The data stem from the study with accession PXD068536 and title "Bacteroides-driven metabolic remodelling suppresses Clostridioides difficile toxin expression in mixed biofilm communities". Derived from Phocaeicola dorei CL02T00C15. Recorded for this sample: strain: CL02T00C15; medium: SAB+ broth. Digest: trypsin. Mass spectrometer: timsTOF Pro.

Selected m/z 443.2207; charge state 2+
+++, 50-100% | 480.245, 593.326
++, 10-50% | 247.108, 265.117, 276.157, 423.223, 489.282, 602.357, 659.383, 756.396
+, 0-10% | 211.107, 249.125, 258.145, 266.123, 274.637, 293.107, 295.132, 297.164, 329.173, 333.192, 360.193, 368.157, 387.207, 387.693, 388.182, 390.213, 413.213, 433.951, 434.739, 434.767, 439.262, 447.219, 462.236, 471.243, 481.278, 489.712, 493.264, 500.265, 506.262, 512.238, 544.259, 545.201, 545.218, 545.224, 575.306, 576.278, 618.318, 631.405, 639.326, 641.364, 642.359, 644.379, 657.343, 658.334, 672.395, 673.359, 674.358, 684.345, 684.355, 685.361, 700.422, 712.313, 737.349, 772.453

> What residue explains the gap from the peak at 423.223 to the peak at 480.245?
For a gap of 57.022, the match is glycine (G), with residue mass 57.021.

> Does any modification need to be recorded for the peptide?
None.

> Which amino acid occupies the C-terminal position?
Lysine (K)

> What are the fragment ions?
y2 at 276.157; y3 at 423.223; y4 at 480.245; y5 at 593.326; y5^2 at 297.164; y6 at 756.396; b2 at 293.107; y2-18 at 258.145; y4-18 at 462.236; b3-18 at 388.182; a2 at 265.117

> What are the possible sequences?
EYIGFEK
Conf.: highly likely
Other candidates: none found